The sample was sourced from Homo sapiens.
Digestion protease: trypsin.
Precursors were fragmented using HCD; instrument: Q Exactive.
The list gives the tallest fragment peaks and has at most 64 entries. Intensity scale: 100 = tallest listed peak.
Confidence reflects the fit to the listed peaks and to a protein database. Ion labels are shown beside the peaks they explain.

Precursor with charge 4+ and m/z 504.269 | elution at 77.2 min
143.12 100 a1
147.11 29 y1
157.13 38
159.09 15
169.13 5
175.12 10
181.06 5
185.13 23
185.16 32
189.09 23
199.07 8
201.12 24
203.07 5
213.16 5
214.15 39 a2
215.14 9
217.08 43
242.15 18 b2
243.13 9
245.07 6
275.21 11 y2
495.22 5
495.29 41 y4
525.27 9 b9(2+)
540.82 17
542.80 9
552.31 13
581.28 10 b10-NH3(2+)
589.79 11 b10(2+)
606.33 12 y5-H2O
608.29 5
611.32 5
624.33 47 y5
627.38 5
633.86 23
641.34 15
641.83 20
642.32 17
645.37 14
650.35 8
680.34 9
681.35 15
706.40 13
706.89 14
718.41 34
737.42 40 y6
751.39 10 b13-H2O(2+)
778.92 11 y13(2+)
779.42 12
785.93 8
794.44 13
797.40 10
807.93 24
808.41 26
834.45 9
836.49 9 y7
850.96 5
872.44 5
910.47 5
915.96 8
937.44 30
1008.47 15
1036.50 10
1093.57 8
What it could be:
#1 (cam)-LASELNHVQEVLEGYKK (confidence 35%)
#2 LASE(cam)LNHVQEVLEGYKK (confidence 15%)
#3 LASELNH(cam)VQEVLEGYKK (confidence 15%)
#4 another sequence or form (confidence 35%)
The peaks do not settle the modification site.